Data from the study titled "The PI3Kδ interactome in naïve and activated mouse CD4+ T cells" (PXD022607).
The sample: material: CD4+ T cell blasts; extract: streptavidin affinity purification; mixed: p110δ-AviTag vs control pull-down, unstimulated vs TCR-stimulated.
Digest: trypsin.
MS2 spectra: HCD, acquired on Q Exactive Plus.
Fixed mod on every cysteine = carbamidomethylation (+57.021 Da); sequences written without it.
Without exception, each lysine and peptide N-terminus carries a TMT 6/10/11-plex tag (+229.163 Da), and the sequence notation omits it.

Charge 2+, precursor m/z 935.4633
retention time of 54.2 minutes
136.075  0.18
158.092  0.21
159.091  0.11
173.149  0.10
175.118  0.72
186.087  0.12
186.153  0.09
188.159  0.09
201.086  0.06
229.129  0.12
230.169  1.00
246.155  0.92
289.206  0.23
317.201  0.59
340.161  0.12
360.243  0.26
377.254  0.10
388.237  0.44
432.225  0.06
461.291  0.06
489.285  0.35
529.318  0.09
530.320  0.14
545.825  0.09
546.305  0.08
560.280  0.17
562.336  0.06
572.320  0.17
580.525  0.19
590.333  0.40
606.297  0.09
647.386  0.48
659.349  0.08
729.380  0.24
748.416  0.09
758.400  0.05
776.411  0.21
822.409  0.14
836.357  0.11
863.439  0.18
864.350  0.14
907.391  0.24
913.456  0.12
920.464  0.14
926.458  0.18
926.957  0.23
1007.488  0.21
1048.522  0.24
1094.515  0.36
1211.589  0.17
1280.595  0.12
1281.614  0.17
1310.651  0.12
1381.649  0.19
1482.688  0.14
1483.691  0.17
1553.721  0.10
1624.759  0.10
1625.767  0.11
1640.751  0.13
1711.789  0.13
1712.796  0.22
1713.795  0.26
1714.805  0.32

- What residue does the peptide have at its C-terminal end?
  That is arginine (R).

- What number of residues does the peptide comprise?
  The peptide has 16 residues.

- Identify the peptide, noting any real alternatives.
  * SATTWSGQYVGGAEAR	0.99

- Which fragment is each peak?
  m/z 136.075: immonium Y
m/z 158.092: y1-NH3
m/z 159.091: immonium W
m/z 175.118: y1
m/z 186.087: GQ internal
m/z 201.086: AE internal
m/z 229.129: y2-NH3
m/z 230.169: whole tag
m/z 246.155: y2
m/z 289.206: a1
m/z 317.201: b1
m/z 360.243: a2
m/z 388.237: b2
m/z 461.291: a3
m/z 489.285: b3
m/z 560.280: y6
m/z 562.336: a4
m/z 572.320: b4-H2O
m/z 590.333: b4
m/z 659.349: y7
m/z 748.416: a5
m/z 758.400: b5-H2O
m/z 776.411: b5
m/z 822.409: y8
m/z 863.439: b6
m/z 920.464: b7
m/z 926.458: precursor-H2O 2+
m/z 926.957: precursor-NH3 2+
m/z 1007.488: y10
m/z 1048.522: b8
m/z 1094.515: y11
m/z 1211.589: b9
m/z 1280.595: y12
m/z 1310.651: b10
m/z 1381.649: y13
m/z 1482.688: y14
m/z 1483.691: y14 isotope
m/z 1553.721: y15
m/z 1624.759: b14
m/z 1625.767: b14 isotope

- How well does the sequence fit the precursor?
  The deviation from the calculated m/z of 935.4683 is -5.3 ppm.

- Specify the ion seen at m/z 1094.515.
  The m/z 1094.515 peak is y11, meaning the last 11 residues (SGQYVGGAEAR), charge 1+.